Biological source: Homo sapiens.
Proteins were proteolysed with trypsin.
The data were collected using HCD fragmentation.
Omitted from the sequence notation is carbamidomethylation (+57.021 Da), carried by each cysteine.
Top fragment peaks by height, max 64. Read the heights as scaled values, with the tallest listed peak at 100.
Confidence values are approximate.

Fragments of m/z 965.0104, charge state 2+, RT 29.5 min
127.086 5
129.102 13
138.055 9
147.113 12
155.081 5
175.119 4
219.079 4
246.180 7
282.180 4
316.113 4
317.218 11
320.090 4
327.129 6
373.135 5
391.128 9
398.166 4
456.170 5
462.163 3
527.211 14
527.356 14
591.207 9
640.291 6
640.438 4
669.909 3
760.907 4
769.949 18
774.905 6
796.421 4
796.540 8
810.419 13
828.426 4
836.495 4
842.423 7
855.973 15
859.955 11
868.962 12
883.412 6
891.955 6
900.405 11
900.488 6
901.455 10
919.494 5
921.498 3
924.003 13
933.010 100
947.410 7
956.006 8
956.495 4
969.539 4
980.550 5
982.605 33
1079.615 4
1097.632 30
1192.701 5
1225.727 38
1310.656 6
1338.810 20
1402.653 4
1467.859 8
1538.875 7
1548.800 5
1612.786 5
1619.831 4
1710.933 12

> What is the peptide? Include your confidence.
AM[Oxidation]GDAEIKDGERLPLAVK
Chance of being right: 99%
Alternatives: none found

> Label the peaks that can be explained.
129.10 -> y1-H2O; 147.11 -> y1; 155.08 -> b2-CH4SO; 219.08 -> b2; 246.18 -> y2; 282.18 -> internal PLA; 316.11 -> internal DAE; 317.22 -> y3; 320.09 -> internal M[Oxidation]GD; 327.13 -> b4-CH4SO; 373.14 -> internal GDAE; 391.13 -> b4; 398.17 -> b5-CH4SO; 462.16 -> b5; 527.21 -> b6-CH4SO; 527.36 -> y5; 591.21 -> b6; 640.29 -> b7-CH4SO; 640.44 -> y6; 669.91 -> y12 2+; 769.95 -> y14 2+; 796.54 -> y7; 842.42 -> b16 2+; 855.97 -> y16 2+; 883.41 -> b9-CH4SO; 891.96 -> b17 2+; 933.01 -> p-CH4SO 2+; 947.41 -> b9; 956.01 -> p-H2O 2+; 956.50 -> p-NH3 2+; 982.61 -> y9; 1079.62 -> y10-H2O; 1097.63 -> y10; 1225.73 -> y11; 1338.81 -> y12; 1402.65 -> b13; 1467.86 -> y13; 1538.88 -> y14; 1548.80 -> b15-CH4SO; 1612.79 -> b15; 1619.83 -> b16-CH4SO; 1710.93 -> y16

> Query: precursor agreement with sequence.
With a calculated m/z of 965.0091, the error comes to +1.3 ppm.

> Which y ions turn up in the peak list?
y1, y2, y3, y5, y6, y7, y9, y10, y11, y12, y13, y14 and y16.

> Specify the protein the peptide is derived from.
Coatomer subunit beta' (COPB2, P35606), residues 329 to 346.

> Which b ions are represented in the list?
b2, b4, b5, b6, b9, b13, b15, b16 and b17.